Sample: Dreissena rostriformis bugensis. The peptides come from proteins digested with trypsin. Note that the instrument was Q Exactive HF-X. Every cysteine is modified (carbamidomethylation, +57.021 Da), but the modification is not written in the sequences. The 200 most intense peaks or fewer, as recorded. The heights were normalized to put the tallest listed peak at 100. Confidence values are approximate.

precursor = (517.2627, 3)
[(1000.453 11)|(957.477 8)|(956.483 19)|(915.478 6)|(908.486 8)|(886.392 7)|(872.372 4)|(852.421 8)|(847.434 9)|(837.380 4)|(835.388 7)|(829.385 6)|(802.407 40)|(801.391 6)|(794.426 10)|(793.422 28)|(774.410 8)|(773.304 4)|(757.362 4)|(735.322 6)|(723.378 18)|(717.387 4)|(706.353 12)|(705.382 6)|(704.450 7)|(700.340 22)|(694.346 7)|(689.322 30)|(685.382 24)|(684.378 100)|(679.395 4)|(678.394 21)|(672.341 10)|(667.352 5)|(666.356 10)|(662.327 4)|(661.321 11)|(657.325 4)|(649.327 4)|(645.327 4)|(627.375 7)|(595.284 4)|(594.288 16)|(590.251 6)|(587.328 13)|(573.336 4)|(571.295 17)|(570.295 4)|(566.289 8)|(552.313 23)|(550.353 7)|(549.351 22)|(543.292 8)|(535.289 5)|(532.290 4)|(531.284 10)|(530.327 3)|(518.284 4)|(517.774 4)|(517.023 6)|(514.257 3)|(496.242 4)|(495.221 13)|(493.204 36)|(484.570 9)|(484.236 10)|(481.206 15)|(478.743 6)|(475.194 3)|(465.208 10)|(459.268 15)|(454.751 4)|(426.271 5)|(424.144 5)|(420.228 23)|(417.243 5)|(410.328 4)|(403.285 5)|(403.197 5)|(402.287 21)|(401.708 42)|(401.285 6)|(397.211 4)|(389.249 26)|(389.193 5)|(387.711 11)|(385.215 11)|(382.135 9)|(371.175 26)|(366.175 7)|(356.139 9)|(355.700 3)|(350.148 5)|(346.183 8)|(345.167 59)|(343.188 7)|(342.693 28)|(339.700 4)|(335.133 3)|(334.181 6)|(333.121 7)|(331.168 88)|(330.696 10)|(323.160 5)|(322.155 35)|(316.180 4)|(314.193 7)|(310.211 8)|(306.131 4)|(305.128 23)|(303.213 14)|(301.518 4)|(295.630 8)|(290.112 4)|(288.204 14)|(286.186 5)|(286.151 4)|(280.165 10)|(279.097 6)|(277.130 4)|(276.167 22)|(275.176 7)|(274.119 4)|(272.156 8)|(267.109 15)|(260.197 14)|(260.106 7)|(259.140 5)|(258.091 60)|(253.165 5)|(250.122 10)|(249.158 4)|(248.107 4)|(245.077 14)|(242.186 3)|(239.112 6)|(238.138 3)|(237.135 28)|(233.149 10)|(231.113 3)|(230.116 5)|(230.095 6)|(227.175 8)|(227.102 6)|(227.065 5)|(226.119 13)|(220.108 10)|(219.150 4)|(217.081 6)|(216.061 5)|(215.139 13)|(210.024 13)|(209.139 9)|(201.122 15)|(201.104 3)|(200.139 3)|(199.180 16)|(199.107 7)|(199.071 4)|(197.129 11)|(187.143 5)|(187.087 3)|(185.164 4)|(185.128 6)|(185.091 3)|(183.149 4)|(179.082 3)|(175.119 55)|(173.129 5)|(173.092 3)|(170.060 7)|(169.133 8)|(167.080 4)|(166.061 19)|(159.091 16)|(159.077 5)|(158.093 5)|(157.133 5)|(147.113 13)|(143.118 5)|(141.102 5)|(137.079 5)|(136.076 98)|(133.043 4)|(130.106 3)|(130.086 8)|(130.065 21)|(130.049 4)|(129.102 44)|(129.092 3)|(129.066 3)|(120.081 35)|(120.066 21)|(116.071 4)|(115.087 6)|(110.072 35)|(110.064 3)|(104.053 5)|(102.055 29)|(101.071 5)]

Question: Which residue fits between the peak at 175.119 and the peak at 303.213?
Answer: Observed 128.094, residue mass 128.095, matched to lysine (K).

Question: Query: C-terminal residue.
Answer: Arginine, R.

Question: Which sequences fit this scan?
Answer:
1. VHEDIYDEFVKR, 99%

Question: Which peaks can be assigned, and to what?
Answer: y1 (175.119), y2 (303.213), y3 (402.287), y4 (549.351), y4++ (275.176), y5 (678.394), y5++ (339.700), y6 (793.422), y6++ (397.211), y7 (956.483), y7++ (478.743), y8++ (535.289), y10++ (657.325), y11+++ (484.236), b2 (237.135), b3 (366.175), b4 (481.206), b5 (594.288), b7 (872.372), y1-NH3 (158.093), y2-NH3 (286.186), y5-H2O++ (330.696), b2-H2O++ (110.064), a2 (209.139), int. HED (382.135), int. HEDI (495.221), imm. E (102.055), imm. H (110.072), imm. F (120.081), imm. Y (136.076), imm. Y 13C (137.079), b2 13C (238.138), y11+++ 13C (484.570), y4 13C (550.353), y5 13C (679.395), y6 13C (794.426)